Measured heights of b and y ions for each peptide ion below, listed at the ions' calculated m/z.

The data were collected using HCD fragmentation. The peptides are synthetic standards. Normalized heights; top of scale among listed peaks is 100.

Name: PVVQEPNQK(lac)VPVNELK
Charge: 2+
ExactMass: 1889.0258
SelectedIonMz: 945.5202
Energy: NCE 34
MZ: [699.404,197.128,1337.742,553.298,798.472,296.197,424.255,147.113,503.282,260.197,1466.785,1092.568,892.452,1191.637,998.588,669.375,546.788,389.239,1240.690]
i: [100,50,36,29,19,18,16,13,13,10,6,6,6,6,6,3,3,2,2]
ion: ["y6","b2","y11","b5","y7","b3","b4","y1","y4","y2","y12","b9","b8","b10","y8","y11²⁺","b9²⁺","y3","y10"]

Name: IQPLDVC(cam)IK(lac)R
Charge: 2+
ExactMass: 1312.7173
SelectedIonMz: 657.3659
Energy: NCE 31
MZ: [242.150,175.119,488.319,375.235,536.795,666.382,339.203,939.497,452.287]
i: [100,90,26,25,14,9,9,2,1]
ion: ["b2","y1","y3","y2","y8²⁺","b6","b3","b8","b4"]

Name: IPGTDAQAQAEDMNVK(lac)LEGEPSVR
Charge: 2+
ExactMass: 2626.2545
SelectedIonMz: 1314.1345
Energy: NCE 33
MZ: [458.272,644.336,1086.579,175.119,886.463,773.379,773.383,1873.896,1430.731,1197.538,1299.690]
i: [100,82,56,54,41,38,38,28,24,23,20]
ion: ["y4","y6","y9","y1","y8","y7","y13²⁺","y16","y12","b12","y11"]

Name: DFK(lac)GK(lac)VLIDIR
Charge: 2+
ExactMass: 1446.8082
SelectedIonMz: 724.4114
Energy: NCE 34
MZ: [985.604,288.203,728.466,629.398,463.219,403.230,1185.720,928.583,175.119,516.314,263.103,720.356,593.364,520.240,819.425,932.509]
i: [100,78,33,31,28,17,17,15,15,10,5,5,4,4,2,1]
ion: ["y8","y2","y6","y5","b3","y3","y9","y7","y1","y4","b2","b5","y9²⁺","b4","b6","b7"]

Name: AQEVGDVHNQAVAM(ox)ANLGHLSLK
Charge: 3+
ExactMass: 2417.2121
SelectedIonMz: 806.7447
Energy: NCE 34
MZ: [329.146,1036.503,200.103,699.331,347.229,836.390,911.431,600.262,428.214,147.113,260.197]
i: [100,7,6,4,3,2,2,2,2,1,1]
ion: ["b3","b20²⁺","b2","b7","y3","b8","b18²⁺","b6","b4","y1","y2"]

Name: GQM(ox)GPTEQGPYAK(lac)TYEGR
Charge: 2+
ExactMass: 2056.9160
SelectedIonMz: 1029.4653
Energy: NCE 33
MZ: [1213.585,1156.563,625.294,524.246,1341.643,175.119,825.410,232.140,1725.808,1668.786,186.087,896.447,1470.686,361.183]
i: [100,57,51,43,42,34,33,32,22,20,19,19,16,16]
ion: ["y10","y9","y5","y4","y11","y1","y6","y2","y15","y14","b2","y7","y12","y3"]

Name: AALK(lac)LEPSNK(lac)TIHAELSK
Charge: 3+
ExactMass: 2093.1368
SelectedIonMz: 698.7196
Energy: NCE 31
MZ: [698.875,698.408,256.166,898.499,763.396,143.081,456.282,684.367,819.938,234.145,147.113,347.229,547.309,797.452,919.997,1396.743,476.271,650.349,606.833,569.366,1212.658,1098.615,1299.690,976.539,549.811,996.536,1525.786,441.750,1638.870,399.229,498.772,342.687,1297.700,774.425,598.830,882.493]
i: [100,59,16,14,14,14,13,13,13,13,12,10,9,9,7,7,7,6,5,3,2,2,2,2,2,1,1,1,1,1,1,1,1,1,1,1]
ion: ["y12²⁺","b6","b3","y8","y13²⁺","b2","b4","y6","y14²⁺","y2","y1","y3","y5","y7","y15²⁺","y12","y4","y11²⁺","y10²⁺","b5","y10","y9","y11","y16²⁺","y9²⁺","b9","y13","b8²⁺","y14","y7²⁺","b9²⁺","y6²⁺","b11","b13²⁺","b10²⁺","b8"]

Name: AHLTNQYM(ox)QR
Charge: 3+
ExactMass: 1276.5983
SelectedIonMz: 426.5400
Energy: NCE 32
MZ: [209.103,450.213,175.119,303.178,322.187,613.276,537.278,423.235,665.337,269.143,552.251,333.172,307.142,828.400,956.425,741.335,152.092,105.055,975.435]
i: [100,65,63,51,37,35,28,26,24,15,7,7,6,5,2,2,1,1,1]
ion: ["b2","y3","y1","y2","b3","y4","b5","b4","b6","b5²⁺","b9²⁺","b6²⁺","y4²⁺","b7","y7","y5","y2²⁺","b2²⁺","b8"]